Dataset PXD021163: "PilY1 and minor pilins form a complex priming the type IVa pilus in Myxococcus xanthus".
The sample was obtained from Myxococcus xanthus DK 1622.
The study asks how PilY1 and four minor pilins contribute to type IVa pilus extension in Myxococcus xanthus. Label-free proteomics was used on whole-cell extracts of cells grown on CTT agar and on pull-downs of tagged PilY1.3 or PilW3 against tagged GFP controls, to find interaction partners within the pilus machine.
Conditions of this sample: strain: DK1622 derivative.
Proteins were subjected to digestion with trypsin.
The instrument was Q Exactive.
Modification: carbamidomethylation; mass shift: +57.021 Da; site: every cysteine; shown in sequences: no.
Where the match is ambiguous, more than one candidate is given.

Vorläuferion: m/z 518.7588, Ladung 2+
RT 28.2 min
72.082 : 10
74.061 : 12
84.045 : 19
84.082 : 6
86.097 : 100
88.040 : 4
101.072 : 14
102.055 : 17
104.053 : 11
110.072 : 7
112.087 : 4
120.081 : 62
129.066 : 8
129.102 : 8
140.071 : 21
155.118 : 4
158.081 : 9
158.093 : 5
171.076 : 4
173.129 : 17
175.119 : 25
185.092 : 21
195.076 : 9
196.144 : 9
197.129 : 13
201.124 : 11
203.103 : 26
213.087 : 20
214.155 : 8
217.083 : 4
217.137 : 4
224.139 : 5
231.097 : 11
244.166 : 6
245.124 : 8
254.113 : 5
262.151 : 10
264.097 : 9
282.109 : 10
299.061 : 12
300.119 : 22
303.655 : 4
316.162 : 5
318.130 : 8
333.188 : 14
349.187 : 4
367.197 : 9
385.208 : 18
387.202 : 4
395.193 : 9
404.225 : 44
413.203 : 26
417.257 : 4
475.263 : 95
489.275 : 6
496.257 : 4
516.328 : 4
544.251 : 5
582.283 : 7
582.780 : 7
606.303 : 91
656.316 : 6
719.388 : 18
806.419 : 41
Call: ETSLMAAASR (prob. 0.99)
Mods: none
Share of listed intensity explained: 65%
Species: Myxococcus xanthus
Measured neutral mass: 1035.503 Da
Residues whose order the peaks leave open: E1-T2
Interpreted peaks:
y1	175.12
y2	262.15
y3	333.19
y4	404.23
y5	475.26
y6	606.30
y6^2	303.66
y7	719.39
y8	806.42
b2	231.10
b3	318.13
y1-17	158.09
y2-17	245.12
y3-17	316.16
y4-17	387.20
b2-18	213.09
b3-18	300.12
b4-18	413.20
a1	102.06
a2	203.10
internal SL-28	173.13
internal SL	201.12
imm(T)	74.06
imm(E-18)	84.05
imm(L/I)	86.10
imm(M)	104.05
imm(R-17)	112.09